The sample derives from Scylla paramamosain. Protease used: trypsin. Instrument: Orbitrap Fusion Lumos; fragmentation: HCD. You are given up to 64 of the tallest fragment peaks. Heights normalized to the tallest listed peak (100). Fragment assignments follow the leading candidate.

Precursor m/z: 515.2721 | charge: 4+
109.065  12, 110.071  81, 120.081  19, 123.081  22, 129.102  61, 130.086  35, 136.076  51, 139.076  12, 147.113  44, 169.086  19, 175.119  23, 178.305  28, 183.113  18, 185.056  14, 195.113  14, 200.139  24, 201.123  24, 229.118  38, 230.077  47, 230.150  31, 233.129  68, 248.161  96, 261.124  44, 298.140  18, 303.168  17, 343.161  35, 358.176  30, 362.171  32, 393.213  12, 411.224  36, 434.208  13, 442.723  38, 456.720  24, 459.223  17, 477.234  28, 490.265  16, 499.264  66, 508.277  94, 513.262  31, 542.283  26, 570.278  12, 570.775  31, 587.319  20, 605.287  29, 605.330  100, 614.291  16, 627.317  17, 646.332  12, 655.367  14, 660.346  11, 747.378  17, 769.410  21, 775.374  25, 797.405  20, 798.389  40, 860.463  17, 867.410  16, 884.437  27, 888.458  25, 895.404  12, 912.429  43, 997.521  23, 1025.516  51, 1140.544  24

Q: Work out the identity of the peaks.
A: y1 at 147.113 | y2 at 248.161 | y3 at 411.224 | y4 at 508.277 | y5 at 605.330 | y5++ at 303.168 | b2 at 229.118 | b3 at 343.161 | b7 at 888.458 | b8 at 1025.516 | b8++ at 513.262 | b10++ at 627.317 | y1-H2O at 129.102 | y1-NH3 at 130.086 | y2-H2O at 230.150 | y3-H2O at 393.213 | y4-H2O at 490.265 | y5-H2O at 587.319 | a2 at 201.123 | a7 at 860.463 | a8 at 997.521 | PP internal at 195.113 | DN internal at 230.077 | PY-CO internal at 233.129 | PY internal at 261.124 | PPY internal at 358.176 | PYT internal at 362.171 | PPYT internal at 459.223 | FREH internal at 570.278 | imm. H at 110.071 | imm. F at 120.081 | imm. Y at 136.076

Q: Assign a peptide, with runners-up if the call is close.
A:
1) IDNIFREHIDSLPPYTK, 0.99

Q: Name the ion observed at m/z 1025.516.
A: It is b8 at m/z 1025.516: the first 8 residues (IDNIFREH), charge 1+.

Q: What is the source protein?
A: Cryptocyanin (O3P69_003805, A0AAW0UDB6), residues 412 to 428 (not unique: other genes encoding it, 5).